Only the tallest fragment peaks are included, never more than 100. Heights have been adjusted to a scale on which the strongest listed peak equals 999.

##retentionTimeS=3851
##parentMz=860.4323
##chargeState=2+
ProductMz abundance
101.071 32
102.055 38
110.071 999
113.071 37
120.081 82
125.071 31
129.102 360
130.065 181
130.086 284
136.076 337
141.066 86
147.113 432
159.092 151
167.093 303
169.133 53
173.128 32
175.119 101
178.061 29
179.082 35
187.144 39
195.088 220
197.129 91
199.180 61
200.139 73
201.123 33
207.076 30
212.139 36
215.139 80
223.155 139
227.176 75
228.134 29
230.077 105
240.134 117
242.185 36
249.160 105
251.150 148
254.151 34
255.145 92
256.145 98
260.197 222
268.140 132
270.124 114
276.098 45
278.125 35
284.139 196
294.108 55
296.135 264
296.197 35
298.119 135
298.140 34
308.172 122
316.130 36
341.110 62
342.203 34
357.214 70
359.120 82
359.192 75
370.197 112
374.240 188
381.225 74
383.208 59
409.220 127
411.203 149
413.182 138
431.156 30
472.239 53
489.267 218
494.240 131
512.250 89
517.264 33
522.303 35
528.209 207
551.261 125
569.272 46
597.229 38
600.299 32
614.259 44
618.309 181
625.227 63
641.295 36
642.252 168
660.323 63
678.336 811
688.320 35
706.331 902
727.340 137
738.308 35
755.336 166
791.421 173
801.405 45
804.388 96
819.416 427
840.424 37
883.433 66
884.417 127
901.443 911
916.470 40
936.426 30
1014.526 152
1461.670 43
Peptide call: [Gln->pyro-Glu]-QWLTGHLPWEDNLK
Confidence: 0.99
Modifications: cyclisation to pyroglutamate on the N-terminus
Chemical formula: C81H114N20O22
Explained intensity: 80%
Bond coverage: 12 of 13
Organism: Homo sapiens
Precursor neutral mass: 1718.850 Da
Order taken from the database: Q1-W2
Ion assignments: 101.07 (Imm-Q), 102.06 (Imm-E), 110.07 (Imm-H), 129.10 (y1-18), 130.09 (y1-17), 147.11 (y1), 159.09 (Imm-W), 167.09 (int GH-28), 187.14 (int LT-28), 195.09 (int GH), 197.13 (int LT-18), 200.14 (int NL-28), 215.14 (int LT), 223.16 (int HL-28), 228.13 (int NL), 230.08 (int DN), 242.19 (y2-18), 251.15 (int HL), 256.15 (int PW-28), 260.20 (y2), 270.12 (a2), 278.13 (int TGH-18), 284.14 (int PW), 296.14 (int TGH), 298.12 (b2), 308.17 (int GHL), 316.13 (int WE), 341.11 (int EDN-18), 357.21 (y3-17), 359.12 (int EDN), 374.24 (y3), 383.21 (a3), 409.22 (int LTGH), 411.20 (b3), 413.18 (int PWE), 431.16 (int WED), 472.24 (y4-17), 489.27 (y4), 494.24 (b4-18), 512.25 (b4), 528.21 (int PWED), 551.26 (b5-18), 569.27 (b5), 600.30 (y5-18), 618.31 (y5), 642.25 (int PWEDN), 678.34 (a6), 688.32 (b6-18), 706.33 (b6), 755.34 (int PWEDNL), 791.42 (a7), 801.41 (b7-18), 804.39 (y6), 819.42 (b7), 883.43 (y7-18), 884.42 (y7-17), 901.44 (y7), 916.47 (b8), 1014.53 (y8)

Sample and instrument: Taxonomy: Homo sapiens. Experimental condition: clinical group: histologically normal; time: adult; material: CD4+ T cells; extract: basic reversed-phase peptide fractionation; method: basic reversed-phase fractionation, LTQ Orbitrap Velos; fraction: 01. Fragmentation | HCD.